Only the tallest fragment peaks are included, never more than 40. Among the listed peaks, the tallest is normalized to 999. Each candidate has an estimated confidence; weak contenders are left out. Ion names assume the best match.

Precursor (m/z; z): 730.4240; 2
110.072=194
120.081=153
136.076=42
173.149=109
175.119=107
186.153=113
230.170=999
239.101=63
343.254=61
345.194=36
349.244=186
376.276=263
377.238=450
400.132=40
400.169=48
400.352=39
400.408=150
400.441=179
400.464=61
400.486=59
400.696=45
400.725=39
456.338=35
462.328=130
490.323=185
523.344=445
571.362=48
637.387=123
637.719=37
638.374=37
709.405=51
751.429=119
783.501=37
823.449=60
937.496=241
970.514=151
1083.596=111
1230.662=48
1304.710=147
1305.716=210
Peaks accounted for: 376.276 -> y1 +K(tmt), 523.344 -> y2 +F, 638.374 -> y3 +D, 709.405 -> y4 +A, 823.449 -> y5 +N, 970.514 -> y6 +F, 1083.596 -> y7 +I, 377.238 -> b1 +(tmt)-F, 490.323 -> b2 +I, 637.387 -> b3 +F, 751.429 -> b4 +N, 937.496 -> b6 +AD, 349.244 -> a1, 462.328 -> a2, 120.081 -> F immonium, 230.170 -> cleaved tag
Putative peptide: (tmt)-FIFNADFK(tmt)
Chance of being right: 99%
PTMs: a TMT 6/10/11-plex tag on the N-terminus and a TMT 6/10/11-plex tag on K8; Molecular formula: C66[13C]8H108N12[15N]2O16; Monoisotopic mass: 1458.8277 Da; Backbone bonds with an ion: 7 of 7; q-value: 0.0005; From protein: Cullin-4A (Cul4a, B2RYJ3); Species: Rattus norvegicus; Observed mass: 1458.833 Da; Residues the ladder does not order: none

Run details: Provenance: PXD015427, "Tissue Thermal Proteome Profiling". Species of origin: Rattus norvegicus. Proteins were digested with trypsin. The fragmentation method was HCD, and the measurements were made on Q Exactive.